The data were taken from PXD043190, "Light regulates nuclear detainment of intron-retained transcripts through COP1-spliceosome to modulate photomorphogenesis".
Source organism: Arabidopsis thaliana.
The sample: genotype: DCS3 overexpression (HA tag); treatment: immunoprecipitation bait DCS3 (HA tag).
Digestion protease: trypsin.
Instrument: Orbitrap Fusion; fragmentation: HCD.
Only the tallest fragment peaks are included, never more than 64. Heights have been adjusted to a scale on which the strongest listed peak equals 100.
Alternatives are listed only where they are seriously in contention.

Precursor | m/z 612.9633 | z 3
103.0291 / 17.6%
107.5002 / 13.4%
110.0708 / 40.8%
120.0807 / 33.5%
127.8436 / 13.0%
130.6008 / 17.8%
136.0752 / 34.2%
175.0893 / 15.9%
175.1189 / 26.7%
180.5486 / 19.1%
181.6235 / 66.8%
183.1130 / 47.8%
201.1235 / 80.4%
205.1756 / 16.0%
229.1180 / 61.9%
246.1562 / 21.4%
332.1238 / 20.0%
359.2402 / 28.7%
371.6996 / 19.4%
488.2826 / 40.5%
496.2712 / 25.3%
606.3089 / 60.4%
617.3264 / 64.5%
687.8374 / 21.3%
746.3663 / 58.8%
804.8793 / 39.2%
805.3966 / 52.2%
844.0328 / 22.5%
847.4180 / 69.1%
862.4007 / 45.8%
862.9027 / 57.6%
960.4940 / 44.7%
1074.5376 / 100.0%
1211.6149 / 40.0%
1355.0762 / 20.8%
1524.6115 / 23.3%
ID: LDSFYHNLTEEELAR, confident
Elemental formula: C81H121N21O28 | Theoretical neutral mass: 1835.8690 Da | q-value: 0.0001 | Source protein: Uridine kinase-like protein 4 (UKL4, O65583) | Position in protein: 83-97 | Cleavage: one end was not made by the enzyme
Peak annotations:
imm(H) 110.0708
imm(F) 120.0807
imm(Y) 136.0752
y1 175.1189
a2 201.1235
b2 229.1180
y2 246.1562
y3 359.2402
y4 488.2826
y10(2+) 606.3089
y5 617.3264
y11(2+) 687.8374
y6 746.3663
y13(2+) 804.8793
y7 847.4180
y14(2+) 862.4007
y14(2+) 13C 862.9027
y8 960.4940
y9 1074.5376
y10 1211.6149